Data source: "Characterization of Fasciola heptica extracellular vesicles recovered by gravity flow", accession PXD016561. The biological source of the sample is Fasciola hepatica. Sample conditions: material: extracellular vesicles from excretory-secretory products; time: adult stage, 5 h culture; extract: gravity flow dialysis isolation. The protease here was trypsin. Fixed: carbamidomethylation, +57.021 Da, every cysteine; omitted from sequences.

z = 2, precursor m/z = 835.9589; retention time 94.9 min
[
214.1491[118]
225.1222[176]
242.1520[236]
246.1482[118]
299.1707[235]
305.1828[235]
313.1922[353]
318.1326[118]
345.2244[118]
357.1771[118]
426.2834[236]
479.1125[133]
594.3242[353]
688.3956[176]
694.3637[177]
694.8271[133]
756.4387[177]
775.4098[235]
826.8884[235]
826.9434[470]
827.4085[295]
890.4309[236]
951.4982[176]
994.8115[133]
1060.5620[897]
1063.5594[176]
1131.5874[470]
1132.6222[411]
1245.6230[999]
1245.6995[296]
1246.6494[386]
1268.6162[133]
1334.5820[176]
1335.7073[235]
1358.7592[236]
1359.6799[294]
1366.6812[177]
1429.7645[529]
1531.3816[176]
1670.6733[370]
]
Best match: QLAINAGLDSTELVAR (probable, 90%)
Modifications: none
Monoisotopic mass: 1669.8999 Da
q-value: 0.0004
Protein match: T-complex protein 1 subunit alpha (D915_009699, A0A4E0RRW8)
Residues: 454-469
Species: Fasciola hepatica
Precursor neutral mass: 1669.903 Da
Peak identities: 1245.6230 is y12; 1060.5620 is y10; 1429.7645 is y14; 826.9434 is prec-H2O++; 1131.5874 is y11; 313.1922 is b3; 594.3242 is b6-NH3; 242.1520 is b2; 299.1707 is internal AIN; 225.1222 is b2-NH3; 688.3956 is y6; 345.2244 is y3; 357.1771 is internal AGLD